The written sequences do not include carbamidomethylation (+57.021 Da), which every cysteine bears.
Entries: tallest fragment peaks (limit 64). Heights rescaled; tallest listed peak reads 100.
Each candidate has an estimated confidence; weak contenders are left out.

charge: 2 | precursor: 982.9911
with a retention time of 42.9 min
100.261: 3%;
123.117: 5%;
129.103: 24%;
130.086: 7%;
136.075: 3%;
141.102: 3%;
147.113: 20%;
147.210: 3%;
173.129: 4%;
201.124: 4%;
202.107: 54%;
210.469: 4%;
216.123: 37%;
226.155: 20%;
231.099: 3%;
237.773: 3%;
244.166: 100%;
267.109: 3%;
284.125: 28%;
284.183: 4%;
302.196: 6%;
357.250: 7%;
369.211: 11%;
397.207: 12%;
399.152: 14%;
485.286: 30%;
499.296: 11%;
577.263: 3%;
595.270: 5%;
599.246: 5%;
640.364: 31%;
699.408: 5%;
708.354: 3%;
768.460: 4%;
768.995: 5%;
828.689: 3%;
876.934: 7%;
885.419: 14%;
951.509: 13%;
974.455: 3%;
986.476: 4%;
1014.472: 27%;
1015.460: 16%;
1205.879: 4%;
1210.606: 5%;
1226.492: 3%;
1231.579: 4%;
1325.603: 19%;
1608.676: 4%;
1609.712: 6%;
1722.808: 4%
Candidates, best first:
1. VTSQGFQHEPVDPADIPK, 90%
Calculated mass: 1963.9640 Da | Error: +1.9 ppm | Backbone bonds with an ion: 8 of 17 | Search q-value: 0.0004 | Species: Phaeodactylum tricornutum | Precursor neutral mass: 1963.968 Da | Order taken from the database: V1-T2, S3-H8, P10-V11, P13-D15
Assignments:
100.261: 3% [?];
123.117: 5% [?];
129.103: 24% [y1-H2O];
130.086: 7% [y1-NH3];
136.075: 3% [?];
141.102: 3% [?];
147.113: 20% [y1];
147.210: 3% [?];
173.129: 4% [a2];
201.124: 4% [b2];
202.107: 54% [?];
210.469: 4% [?];
216.123: 37% [?];
226.155: 20% [y2-H2O];
231.099: 3% [?];
237.773: 3% [?];
244.166: 100% [y2];
267.109: 3% [internal HE];
284.125: 28% [internal DPA];
284.183: 4% [?];
302.196: 6% [?];
357.250: 7% [y3];
369.211: 11% [?];
397.207: 12% [internal PADI];
399.152: 14% [internal DPAD];
485.286: 30% [?];
499.296: 11% [?];
577.263: 3% [?];
595.270: 5% [internal PVDPAD];
599.246: 5% [?];
640.364: 31% [y6];
699.408: 5% [?];
708.354: 3% [?];
768.460: 4% [?];
768.995: 5% [?];
828.689: 3% [?];
876.934: 7% [?];
885.419: 14% [b8];
951.509: 13% [y9];
974.455: 3% [?];
986.476: 4% [?];
1014.472: 27% [b9];
1015.460: 16% [?];
1205.879: 4% [?];
1210.606: 5% [b11];
1226.492: 3% [?];
1231.579: 4% [?];
1325.603: 19% [b12];
1608.676: 4% [?];
1609.712: 6% [?];
1722.808: 4% [?]

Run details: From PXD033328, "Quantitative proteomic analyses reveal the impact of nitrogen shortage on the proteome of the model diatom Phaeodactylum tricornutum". Sample from Phaeodactylum tricornutum. The sample: strain: Pt1 CCMP2561; material: cells; time: 7 days. enzyme=trypsin. Instrument used: Q Exactive HF. Fragmentation used: HCD.